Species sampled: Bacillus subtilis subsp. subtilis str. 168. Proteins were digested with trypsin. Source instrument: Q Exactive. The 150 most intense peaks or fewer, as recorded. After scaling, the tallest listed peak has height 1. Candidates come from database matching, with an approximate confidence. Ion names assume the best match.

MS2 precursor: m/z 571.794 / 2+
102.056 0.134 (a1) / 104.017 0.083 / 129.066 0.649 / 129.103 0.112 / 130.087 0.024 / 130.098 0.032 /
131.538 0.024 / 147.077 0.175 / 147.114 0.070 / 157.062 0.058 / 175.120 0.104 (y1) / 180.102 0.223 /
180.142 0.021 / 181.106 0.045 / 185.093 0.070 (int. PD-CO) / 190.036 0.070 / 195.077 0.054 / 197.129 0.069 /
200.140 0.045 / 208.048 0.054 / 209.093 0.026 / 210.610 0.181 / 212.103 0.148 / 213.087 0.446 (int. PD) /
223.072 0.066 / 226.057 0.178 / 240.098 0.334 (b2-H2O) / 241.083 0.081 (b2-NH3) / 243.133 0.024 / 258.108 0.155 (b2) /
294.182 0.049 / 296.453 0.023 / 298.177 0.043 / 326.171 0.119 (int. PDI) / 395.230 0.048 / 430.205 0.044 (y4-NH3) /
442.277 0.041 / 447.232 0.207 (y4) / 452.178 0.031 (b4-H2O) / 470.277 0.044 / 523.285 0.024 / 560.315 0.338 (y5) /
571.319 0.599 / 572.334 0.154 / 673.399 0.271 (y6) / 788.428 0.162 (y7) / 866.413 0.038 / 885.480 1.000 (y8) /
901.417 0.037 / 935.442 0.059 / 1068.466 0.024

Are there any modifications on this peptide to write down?
The answer is no.

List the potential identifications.
EQPDIINASR, almost certain

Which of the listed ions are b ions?
b2.

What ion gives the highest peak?
The signal at m/z 885.480 is annotated y8: the last 8 residues (PDIINASR), charge 1+.

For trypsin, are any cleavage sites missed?
None were missed.